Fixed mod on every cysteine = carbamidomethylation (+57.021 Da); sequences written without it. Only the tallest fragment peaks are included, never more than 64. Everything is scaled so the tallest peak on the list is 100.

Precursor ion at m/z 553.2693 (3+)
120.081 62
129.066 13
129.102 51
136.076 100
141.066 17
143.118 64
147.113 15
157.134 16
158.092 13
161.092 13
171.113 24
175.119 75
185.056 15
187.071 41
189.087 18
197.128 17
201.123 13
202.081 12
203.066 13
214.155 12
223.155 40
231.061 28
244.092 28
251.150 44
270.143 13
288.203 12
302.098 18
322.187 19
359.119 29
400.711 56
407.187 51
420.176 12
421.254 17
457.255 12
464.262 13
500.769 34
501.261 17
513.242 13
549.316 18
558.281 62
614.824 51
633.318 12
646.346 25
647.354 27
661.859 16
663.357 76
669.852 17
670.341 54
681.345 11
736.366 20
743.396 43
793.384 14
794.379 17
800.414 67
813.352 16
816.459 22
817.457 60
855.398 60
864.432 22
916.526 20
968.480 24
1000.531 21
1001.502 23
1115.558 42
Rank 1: ADDQIDSLHNQVFR, 99%
PTMs: none
Formula: C70H108N22O25
Precursor error: +0.3 ppm
Intensity explained: 52%
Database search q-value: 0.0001
Protein match: Phosphate-specific transport system accessory protein PhoU (Moth_0115, Q2RM85)
Residues: 168-181
Measured neutral mass: 1656.786 Da
Residues whose order the peaks leave open: A1-D2
Explained peaks:
120.081	imm F
158.092	y1-NH3+
175.119	y1+
185.056	internal DS-H2O
187.071	b2+
201.123	internal SL
203.066	internal DS
223.155	internal LH-CO
231.061	internal DD
244.092	internal DQ
251.150	internal LH
302.098	b3+
322.187	y2+
359.119	internal DDQ
400.711	y6++
421.254	y3+
457.255	y7++
500.769	y8++
549.316	y4+
558.281	y9++
614.824	y10++
663.357	y5+
669.852	y11-H2O++
670.341	y11-NH3++
736.366	y12++
800.414	y6+
1000.531	y8+
1115.558	y9+

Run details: Organism(s): Moorella thermoacetica ATCC 39073. Sample conditions: strain: ATCC 39073; material: spores; treatment: sporulation at 55 °C; medium: meat liver agar; extract: total spore protein extract. Digestion of the proteins employed trypsin. Note that the data were acquired on Exactive Plus with HCD fragmentation.